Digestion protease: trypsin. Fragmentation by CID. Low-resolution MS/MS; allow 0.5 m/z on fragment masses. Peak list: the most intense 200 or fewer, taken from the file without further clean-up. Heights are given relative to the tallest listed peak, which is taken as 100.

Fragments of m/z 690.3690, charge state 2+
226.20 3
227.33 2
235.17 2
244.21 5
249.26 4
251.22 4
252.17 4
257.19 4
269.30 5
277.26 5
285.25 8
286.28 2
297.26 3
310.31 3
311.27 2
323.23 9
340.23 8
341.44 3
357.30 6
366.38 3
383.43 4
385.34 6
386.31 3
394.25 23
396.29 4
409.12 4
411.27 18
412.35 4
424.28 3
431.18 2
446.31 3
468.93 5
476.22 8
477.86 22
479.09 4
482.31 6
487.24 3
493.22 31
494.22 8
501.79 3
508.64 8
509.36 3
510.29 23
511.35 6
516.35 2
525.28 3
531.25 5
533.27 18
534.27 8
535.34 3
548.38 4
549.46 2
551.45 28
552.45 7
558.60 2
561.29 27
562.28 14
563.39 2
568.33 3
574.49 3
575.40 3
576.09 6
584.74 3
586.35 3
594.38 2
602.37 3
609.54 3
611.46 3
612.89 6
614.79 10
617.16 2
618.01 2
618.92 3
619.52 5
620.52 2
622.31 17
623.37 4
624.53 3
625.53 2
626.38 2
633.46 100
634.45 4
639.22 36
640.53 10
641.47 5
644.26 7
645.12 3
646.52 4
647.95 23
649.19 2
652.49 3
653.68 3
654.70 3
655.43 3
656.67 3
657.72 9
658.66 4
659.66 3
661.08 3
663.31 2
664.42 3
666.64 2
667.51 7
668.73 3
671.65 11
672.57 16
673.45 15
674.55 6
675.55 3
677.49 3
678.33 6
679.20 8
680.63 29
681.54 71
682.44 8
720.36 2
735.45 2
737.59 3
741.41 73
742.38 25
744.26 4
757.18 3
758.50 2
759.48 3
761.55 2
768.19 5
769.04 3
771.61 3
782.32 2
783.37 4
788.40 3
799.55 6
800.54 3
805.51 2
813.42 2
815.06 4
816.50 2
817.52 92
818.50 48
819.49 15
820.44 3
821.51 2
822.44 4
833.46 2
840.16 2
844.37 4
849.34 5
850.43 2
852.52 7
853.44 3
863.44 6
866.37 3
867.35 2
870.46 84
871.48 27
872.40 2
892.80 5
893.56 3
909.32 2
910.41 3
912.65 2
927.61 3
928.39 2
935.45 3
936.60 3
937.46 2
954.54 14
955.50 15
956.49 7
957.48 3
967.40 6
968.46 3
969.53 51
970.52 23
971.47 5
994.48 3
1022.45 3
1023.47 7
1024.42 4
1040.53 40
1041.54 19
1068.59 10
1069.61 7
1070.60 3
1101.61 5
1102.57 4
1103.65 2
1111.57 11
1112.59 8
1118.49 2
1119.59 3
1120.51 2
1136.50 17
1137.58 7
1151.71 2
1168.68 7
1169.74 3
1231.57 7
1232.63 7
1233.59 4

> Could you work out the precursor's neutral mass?
1378.723 Da, where the mass equals 2 times (m/z − 1.00728).

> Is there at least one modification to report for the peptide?
Yes. What should be reported: propionamide on C10.

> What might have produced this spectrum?
NPGAAVEPLC(pam)LPK
Assignment confidence: 90%

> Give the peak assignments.
- y2, 244.21
- b4-NH3, 323.23
- b4 or y3-NH3, 340.23
- y3, 357.30
- b5-NH3, 394.25
- b5, 411.27
- b5+i, 412.35
- b6-NH3, 493.22
- b6-NH3+i, 494.22
- b6, 510.29
- b6+i, 511.35
- y4, 531.25
- b7-NH3, 622.31
- b7-NH3+i, 623.37
- y12^2, 633.46
- b7, 639.22
- p-H2O^2, 681.54
- y6, 741.41
- y6+i, 742.38
- y7, 870.46
- y7+i, 871.48
- y8, 969.53
- y8+i, 970.52
- y9, 1040.53
- y9+i, 1041.54
- y10, 1111.57
- y10+i, 1112.59
- b11, 1136.50
- b11+i, 1137.58

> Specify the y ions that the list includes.
y2, y3, y4, y6, y7, y8, y9, y10 and y12.